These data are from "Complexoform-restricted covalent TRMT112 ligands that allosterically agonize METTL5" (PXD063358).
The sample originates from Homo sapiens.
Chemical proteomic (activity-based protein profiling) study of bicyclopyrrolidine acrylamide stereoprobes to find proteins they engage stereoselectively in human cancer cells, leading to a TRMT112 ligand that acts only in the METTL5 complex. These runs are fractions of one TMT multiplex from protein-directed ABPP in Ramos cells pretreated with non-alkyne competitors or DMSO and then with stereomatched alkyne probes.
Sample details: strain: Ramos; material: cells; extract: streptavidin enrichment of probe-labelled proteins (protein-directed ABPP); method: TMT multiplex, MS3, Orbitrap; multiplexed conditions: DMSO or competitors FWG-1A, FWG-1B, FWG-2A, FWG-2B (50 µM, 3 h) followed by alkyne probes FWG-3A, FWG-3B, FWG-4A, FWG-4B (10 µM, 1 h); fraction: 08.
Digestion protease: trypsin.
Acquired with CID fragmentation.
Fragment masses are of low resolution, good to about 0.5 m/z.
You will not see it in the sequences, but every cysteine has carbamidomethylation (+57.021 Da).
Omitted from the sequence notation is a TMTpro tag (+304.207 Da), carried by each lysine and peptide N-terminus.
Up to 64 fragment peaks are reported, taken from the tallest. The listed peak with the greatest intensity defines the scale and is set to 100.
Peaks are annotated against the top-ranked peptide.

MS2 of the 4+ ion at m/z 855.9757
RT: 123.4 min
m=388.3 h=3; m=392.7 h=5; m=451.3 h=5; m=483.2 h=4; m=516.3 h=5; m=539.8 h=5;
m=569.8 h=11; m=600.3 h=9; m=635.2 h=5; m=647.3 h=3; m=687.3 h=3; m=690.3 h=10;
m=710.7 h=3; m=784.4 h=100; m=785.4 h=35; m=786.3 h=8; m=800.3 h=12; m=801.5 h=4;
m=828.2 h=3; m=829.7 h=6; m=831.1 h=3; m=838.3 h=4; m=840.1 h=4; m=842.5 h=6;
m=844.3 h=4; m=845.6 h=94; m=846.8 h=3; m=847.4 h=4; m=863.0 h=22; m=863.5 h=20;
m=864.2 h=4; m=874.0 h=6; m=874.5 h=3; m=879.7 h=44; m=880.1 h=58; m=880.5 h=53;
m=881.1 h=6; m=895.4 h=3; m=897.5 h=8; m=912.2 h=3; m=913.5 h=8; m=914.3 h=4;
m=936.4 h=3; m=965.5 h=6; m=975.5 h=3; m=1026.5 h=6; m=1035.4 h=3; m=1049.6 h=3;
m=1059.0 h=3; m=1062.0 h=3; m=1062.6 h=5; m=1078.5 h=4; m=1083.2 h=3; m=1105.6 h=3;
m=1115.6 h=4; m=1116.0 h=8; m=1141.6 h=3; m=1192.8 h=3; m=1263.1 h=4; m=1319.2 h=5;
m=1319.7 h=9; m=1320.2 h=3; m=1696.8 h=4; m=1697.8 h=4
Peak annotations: {"784.4": "y7", "880.5": "y8-NH3", "785.4": "y7 13C", "863.0": "b10++", "800.3": "y15++", "600.3": "y5", "897.5": "y8", "965.5": "b6", "1319.2": "b19++", "1115.6": "y18++", "1697.8": "y16 13C", "1078.5": "b7", "1696.8": "y16", "687.3": "y6", "1105.6": "b15++"}
Peptide: EVFGDLLLTKPTEASADQLPSPSQLR (confident, 99%)
Mods: only the fixed ones | Monoisotopic mass: 3419.8797 Da | Precursor error: -1.8 ppm | Explained intensity: 39% | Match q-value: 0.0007 | Protein: 1-phosphatidylinositol 4,5-bisphosphate phosphodiesterase gamma-2 (PLCG2, P16885) | Location: 423-448 | Species: Homo sapiens